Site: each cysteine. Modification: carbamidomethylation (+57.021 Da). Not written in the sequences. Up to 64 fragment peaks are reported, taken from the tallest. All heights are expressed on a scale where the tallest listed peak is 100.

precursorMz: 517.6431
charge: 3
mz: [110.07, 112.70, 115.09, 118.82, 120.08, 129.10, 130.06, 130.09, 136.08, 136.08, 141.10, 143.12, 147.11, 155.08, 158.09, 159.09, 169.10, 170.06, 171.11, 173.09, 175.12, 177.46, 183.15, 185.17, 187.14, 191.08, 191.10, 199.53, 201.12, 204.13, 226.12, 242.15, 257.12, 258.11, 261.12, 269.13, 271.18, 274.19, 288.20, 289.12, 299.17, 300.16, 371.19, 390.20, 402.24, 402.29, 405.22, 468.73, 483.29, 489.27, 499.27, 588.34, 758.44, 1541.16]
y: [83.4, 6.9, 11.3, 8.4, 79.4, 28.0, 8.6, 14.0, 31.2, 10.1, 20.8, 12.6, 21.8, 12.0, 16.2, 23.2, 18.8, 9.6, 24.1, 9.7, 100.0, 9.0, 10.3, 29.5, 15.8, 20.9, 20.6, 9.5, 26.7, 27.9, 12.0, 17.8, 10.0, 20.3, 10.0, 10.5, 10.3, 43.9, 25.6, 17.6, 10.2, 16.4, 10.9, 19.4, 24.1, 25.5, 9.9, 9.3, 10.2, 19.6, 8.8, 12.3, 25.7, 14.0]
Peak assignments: 147.11 [y1 +K], 204.13 [y2 +G], 390.20 [y4 +AD], 489.27 [y5 +V], 588.34 [y6 +V], 758.44 [y8 +GL], 129.10 [y1-H2O], 130.09 [y1-NH3], 185.17 [a2]
Peptide: VIAADLPLGLVVADGK
Probability: 0.90
Competing matches: none
Chemical formula: C71H123N17O21 | Intensity explained: 18% | Bond coverage: 6 of 15 | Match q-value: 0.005 | Source protein: Alkaline phosphatase D (phoD2, A0ABY3ZCH2) | Protein's organism: Streptomyces rimosus | Observed mass: 1549.907 Da | Residues whose order the peaks leave open: V1-L8, G9-L10, A13-D14

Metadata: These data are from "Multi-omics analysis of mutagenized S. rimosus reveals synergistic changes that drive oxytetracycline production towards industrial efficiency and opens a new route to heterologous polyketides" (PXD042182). Source organism: Streptomyces rimosus subsp. rimosus. Sample details: material: cells. Digestion of the proteins employed trypsin. The spectra were recorded on Q Exactive HF. Fragment peaks have been charge-reduced to 1+ wherever their charge could be determined.